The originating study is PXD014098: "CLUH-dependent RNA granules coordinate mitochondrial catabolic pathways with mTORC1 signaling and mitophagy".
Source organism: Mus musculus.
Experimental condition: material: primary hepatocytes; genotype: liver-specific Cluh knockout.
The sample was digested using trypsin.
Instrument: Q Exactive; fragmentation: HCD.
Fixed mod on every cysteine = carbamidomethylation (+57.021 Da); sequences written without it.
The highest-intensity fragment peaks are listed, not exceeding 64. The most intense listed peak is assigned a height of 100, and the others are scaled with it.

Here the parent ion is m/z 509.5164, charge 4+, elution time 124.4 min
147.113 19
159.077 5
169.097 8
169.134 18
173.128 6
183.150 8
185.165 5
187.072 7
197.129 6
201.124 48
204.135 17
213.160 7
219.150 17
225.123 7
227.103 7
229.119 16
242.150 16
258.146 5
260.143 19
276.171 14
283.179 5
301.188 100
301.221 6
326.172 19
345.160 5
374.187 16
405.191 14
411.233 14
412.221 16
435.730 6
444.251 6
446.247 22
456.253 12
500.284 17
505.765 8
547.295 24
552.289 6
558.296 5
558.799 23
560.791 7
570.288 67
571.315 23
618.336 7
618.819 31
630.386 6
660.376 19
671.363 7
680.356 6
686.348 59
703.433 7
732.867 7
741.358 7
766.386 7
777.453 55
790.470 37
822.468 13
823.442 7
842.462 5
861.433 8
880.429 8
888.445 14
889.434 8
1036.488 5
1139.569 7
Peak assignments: [(147.113, "y1"), (204.135, "y2"), (301.188, "y3"), (500.284, "y5"), (571.315, "y6"), (686.348, "y7"), (260.143, "b2"), (374.187, "b3"), (505.765, "b9++"), (1139.569, "b10"), (570.288, "b10++"), (618.819, "b11++"), (732.867, "b13++"), (283.179, "y3-H2O"), (411.233, "y4-H2O"), (412.221, "y4-NH3"), (405.191, "b7-NH3++"), (159.077, "internal DA-CO"), (187.072, "internal DA"), (201.124, "internal LD-CO"), (227.103, "internal EP"), (229.119, "internal LD"), (326.172, "internal PLD")]
Match: MKNPFAHLAEPLDAAQPGK
Confidence: firm
Modifications: none
Theoretical neutral mass: 2034.0357 Da
Error: +0.4 ppm
Intensity explained: 54%
Bonds covered: 11 of 18
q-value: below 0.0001
Protein match: Cytoplasmic aconitate hydratase (Aco1, P28271)
Protein positions: 1-19